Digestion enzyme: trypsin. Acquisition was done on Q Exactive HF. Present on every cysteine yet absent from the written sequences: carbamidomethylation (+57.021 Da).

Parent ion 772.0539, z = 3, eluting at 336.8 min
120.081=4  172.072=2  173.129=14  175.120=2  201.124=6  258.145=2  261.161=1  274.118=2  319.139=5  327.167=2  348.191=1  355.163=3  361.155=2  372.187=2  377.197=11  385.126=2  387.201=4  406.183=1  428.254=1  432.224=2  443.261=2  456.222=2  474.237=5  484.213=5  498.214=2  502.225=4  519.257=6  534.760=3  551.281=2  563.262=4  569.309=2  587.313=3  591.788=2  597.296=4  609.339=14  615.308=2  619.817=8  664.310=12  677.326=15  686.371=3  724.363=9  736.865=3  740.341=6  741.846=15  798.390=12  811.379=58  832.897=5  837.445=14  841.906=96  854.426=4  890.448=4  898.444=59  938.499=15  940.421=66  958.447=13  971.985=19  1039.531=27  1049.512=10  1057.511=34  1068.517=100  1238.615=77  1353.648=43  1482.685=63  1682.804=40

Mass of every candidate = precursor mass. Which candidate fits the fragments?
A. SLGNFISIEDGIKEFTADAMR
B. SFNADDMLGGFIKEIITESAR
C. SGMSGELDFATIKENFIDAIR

Option A, SLGNFISIEDGIKEFTADAMR.

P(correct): 99%
Fragment ions: {"y1": 175.12, "y3": 377.20, "y5": 563.26, "y6": 664.31, "y7": 811.38, "y8": 940.42, "y9": 1068.52, "y9++": 534.76, "y11": 1238.62, "y11++": 619.82, "y12": 1353.65, "y12++": 677.33, "y13": 1482.69, "y13++": 741.85, "y14++": 798.39, "y15": 1682.80, "y15++": 841.91, "y16++": 898.44, "y17++": 971.99, "y19++": 1057.51, "b2": 201.12, "b3": 258.15, "b4": 372.19, "b5": 519.26, "y15-H2O++": 832.90, "b4-NH3": 355.16, "b5-NH3": 502.23, "b6-NH3": 615.31, "a2": 173.13, "internal GN": 172.07, "internal FI": 261.16, "internal GNF": 319.14, "internal FIS": 348.19, "internal GIKE": 428.25, "internal LGNF": 432.22, "imm F": 120.08}